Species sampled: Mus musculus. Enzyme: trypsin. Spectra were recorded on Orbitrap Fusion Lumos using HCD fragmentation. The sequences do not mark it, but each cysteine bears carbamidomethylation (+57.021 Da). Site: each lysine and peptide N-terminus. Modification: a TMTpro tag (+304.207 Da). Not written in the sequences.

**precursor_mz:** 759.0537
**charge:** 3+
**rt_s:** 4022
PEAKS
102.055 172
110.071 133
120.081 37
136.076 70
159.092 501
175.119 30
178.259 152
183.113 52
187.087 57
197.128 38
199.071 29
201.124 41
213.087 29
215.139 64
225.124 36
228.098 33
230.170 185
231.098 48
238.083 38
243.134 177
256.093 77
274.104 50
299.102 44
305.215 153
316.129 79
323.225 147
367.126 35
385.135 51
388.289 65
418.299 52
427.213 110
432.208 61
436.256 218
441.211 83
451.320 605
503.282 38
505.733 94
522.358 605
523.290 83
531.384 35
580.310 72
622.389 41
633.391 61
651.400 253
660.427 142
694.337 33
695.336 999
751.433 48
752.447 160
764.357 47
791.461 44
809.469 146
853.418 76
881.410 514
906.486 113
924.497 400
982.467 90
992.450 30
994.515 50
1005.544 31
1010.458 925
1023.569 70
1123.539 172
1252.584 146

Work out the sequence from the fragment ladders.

The precursor, m/z 759.0537 with charge state 3+, has neutral mass 2274.139 Da.

y series, C-terminal end first, starting from the mass of water plus a proton (19.018):
y1 451.320: +432.302 = K(+304.21)
y2 522.358: +71.038 = A
y3 651.400: +129.042 = E
y4 752.447: +101.047 = T
y5 809.469: +57.022 = G
y6 924.497: +115.028 = possibly D
y7 1023.569: +99.072 = V
End of the y ladder to MH+: 1251.58 = residues not identified by this step

b series from the N-terminal end, starting value H+ (1.007):
b1 436.256: +435.249 = M with the terminal +304.21
b2 523.290: +87.034 = S
b3 580.310: +57.020 = G
b4 695.336: +115.026 = D
b5 881.410: +186.074 = W
b6 1010.458: +129.048 = E
b7 1123.539: +113.081 = L/I
b8 1252.584: +129.045 = E

Putting the steps together: MSGDWELEV{115.028}GTEAK. This is not a full sequence. Read L as L or I.

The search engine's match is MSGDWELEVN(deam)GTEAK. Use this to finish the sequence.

N(deam) weighs 115.027, for the gap of 115.028.
Calculated mass 2274.134 Da; observed 2274.139 Da.

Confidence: 99%
Peak annotations:
451.320: y1
522.358: y2
651.400: y3
752.447: y4
809.469: y5
924.497: y6
1023.569: y7
436.256: b1
523.290: b2
580.310: b3
695.336: b4
881.410: b5
1010.458: b6
1123.539: b7
1252.584: b8
633.391: y3-H2O
791.461: y5-H2O
906.486: y6-H2O
503.282: y7-H2O++
992.450: b6-H2O
853.418: a5
982.467: a6
213.087: int. TE-H2O
215.139: int. EL-CO
225.124: int. EL-H2O
231.098: int. TE
243.134: int. EL
256.093: int. N(deam)GT-H2O
274.104: int. N(deam)GT
316.129: int. WE
102.055: E immonium
159.092: W immonium
305.215: whole tag